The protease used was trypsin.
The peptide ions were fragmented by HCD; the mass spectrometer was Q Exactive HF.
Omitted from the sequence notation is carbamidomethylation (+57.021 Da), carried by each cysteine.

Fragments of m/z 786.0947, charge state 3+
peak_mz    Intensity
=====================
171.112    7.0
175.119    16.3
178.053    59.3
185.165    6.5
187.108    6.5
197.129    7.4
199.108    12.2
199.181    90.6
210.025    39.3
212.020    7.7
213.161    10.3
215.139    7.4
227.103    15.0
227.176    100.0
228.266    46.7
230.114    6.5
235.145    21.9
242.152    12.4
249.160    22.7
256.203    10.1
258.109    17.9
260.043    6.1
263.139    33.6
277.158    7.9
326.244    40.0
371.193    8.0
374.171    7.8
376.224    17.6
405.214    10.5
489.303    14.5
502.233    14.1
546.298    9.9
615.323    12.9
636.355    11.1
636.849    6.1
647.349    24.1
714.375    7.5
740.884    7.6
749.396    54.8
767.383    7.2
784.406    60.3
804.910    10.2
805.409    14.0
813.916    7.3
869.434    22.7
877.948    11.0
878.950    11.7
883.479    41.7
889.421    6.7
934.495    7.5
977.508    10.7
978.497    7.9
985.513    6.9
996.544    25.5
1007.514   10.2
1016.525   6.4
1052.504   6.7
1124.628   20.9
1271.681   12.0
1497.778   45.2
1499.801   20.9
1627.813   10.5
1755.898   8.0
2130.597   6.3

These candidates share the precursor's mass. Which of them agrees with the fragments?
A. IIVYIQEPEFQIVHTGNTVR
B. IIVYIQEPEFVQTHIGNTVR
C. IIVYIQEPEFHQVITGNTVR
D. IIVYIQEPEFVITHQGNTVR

A, IIVYIQEPEFQIVHTGNTVR.

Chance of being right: 0.99
Peak identities:
175.119	y1
546.298	y5
647.349	y6
784.406	y7
883.479	y8
996.544	y9
1124.628	y10
1271.681	y11
636.355	y11^2+
1497.778	y13
749.396	y13^2+
813.916	y14^2+
877.948	y15^2+
227.176	b2
326.244	b3
489.303	b4
934.495	b16^2+
767.383	y7-17
740.884	y13-17^2+
804.910	y14-18^2+
805.409	y14-17^2+
869.434	y15-17^2+
1007.514	y17-17^2+
199.181	a2
185.165	int(IV-28)
199.108	int(EP-28)
213.161	int(IV)
227.103	int(EP)
230.114	int(QE-28)
235.145	int(VY-28)
242.152	int(IQ)
258.109	int(QE)
263.139	int(VY)
371.193	int(IQE)
374.171	int(PEF)
376.224	int(IVY)
405.214	int(YIQ)
502.233	int(PEFQ)